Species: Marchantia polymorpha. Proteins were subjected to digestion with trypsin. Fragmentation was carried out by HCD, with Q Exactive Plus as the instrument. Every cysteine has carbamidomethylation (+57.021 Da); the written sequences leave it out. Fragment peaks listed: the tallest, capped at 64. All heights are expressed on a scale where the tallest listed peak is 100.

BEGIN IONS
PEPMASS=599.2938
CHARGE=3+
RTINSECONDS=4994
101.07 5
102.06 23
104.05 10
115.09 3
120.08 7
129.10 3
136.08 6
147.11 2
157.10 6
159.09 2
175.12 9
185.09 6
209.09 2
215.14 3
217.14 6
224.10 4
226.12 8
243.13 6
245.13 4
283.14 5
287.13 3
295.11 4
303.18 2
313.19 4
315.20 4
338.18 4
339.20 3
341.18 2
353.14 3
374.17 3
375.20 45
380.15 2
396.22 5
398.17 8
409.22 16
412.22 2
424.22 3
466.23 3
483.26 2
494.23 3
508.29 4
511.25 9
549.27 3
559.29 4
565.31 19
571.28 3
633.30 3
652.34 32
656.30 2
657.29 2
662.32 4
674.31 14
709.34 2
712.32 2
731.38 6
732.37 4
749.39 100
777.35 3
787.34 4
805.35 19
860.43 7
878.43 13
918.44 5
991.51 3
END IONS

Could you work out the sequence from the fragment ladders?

The neutral mass calculated from the precursor m/z 599.2938 and charge 3+ is 1794.860 Da.

In the y series, reading runs from the C-terminus and begins at water plus a proton (19.018):
y1 175.12: +156.10 = R
y2 338.18: +163.06 = Y
y3 409.22: +71.04 = A
y4 508.29: +99.07 = V
y5 565.31: +57.02 = G
y6 652.34: +87.03 = S
y7 749.39: +97.05 = P
y8 878.43: +129.04 = E
y9 991.51: +113.08 = L/I
Going from the last y ion to the whole peptide (MH+): 804.36 = a gap of unknown composition

b series read N-terminus first; origin at a proton (1.007):
b? 398.17: +397.16 = a gap of unknown composition
b? 511.25: +113.08 = L/I
b? 674.31: +163.06 = Y
b? 805.35: +131.04 = M
b? 918.44: +113.09 = L/I

What the steps support is <397.16>LYMLEPSGVAYR; they leave the rest open. Any L could be I.

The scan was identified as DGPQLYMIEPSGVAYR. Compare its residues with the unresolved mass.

397.16 = DGPQ (calculated 397.160)
Peptide mass: 1794.861 Da (calculated).

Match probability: 0.99
Annotated peaks: 175.12 is y1+ | 338.18 is y2+ | 409.22 is y3+ | 508.29 is y4+ | 565.31 is y5+ | 652.34 is y6+ | 749.39 is y7+ | 375.20 is y7++ | 878.43 is y8+ | 991.51 is y9+ | 398.17 is b4+ | 511.25 is b5+ | 674.31 is b6+ | 805.35 is b7+ | 918.44 is b8+ | 731.38 is y7-H2O+ | 732.37 is y7-NH3+ | 860.43 is y8-H2O+ | 380.15 is b4-H2O+ | 494.23 is b5-NH3+ | 656.30 is b6-H2O+ | 657.29 is b6-NH3+ | 787.34 is b7-H2O+ | 483.26 is a5+ | 777.35 is a7+ | 129.10 is int(GV-CO) | 157.10 is int(GV) | 185.09 is int(PS) | 215.14 is int(IE-CO) | 217.14 is int(MI-CO) | 226.12 is int(PQ) | 243.13 is int(IE) | 245.13 is int(MI) | 283.14 is int(GPQ) | 295.11 is int(YM) | 339.20 is int(PQL) | 341.18 is int(PSGV) | 374.17 is int(MIE) | 396.22 is int(GPQL) | 412.22 is int(PSGVA) | 633.30 is int(PQLYM) | 101.07 is imm Q | 102.06 is imm E | 104.05 is imm M | 136.08 is imm Y